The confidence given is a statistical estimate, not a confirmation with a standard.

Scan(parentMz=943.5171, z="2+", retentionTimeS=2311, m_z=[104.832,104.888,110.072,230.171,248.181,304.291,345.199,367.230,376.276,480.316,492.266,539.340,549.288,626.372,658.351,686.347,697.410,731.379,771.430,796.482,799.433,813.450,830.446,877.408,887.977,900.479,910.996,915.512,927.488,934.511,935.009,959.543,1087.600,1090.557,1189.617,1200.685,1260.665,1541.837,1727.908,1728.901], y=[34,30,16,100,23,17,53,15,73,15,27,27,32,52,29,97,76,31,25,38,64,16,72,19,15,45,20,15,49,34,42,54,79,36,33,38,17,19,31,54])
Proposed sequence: (+229.16)-DFGHIQYVASYK(+229.16), 0.99
Modified residues: a TMT 6/10/11-plex tag on the N-terminus and a TMT 6/10/11-plex tag on K12 | Calculated monoisotopic mass: 1885.0140 Da | Explained intensity: 70% | Cleavages seen: 11 of 11 | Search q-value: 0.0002 | Protein match: Lactadherin (Mfge8, P70490) | Protein positions: 351-362 | Precursor neutral mass: 1885.020 Da | Order taken from the database: none
Assigned peaks:
110.072: Imm-H
230.171: tag ion
345.199: b1
376.276: y1
492.266: b2
539.340: y2
549.288: b3
626.372: y3
658.351: a4
686.347: b4
697.410: y4
796.482: y5
799.433: b5
927.488: b6
934.511: prec-H2O 2+
935.009: prec-NH3 2+
959.543: y6
1087.600: y7
1090.557: b7
1189.617: b8
1200.685: y8
1260.665: b9
1541.837: y11

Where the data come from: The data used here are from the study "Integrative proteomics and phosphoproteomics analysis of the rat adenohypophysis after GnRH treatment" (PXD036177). organism=Rattus norvegicus. Experimental condition: material: adenohypophysis; multiplexed conditions: negative control and GnRH (gonadorelin) treated. Enzymatic digestion was performed using trypsin. Instrument: Q Exactive HF; fragmentation: HCD.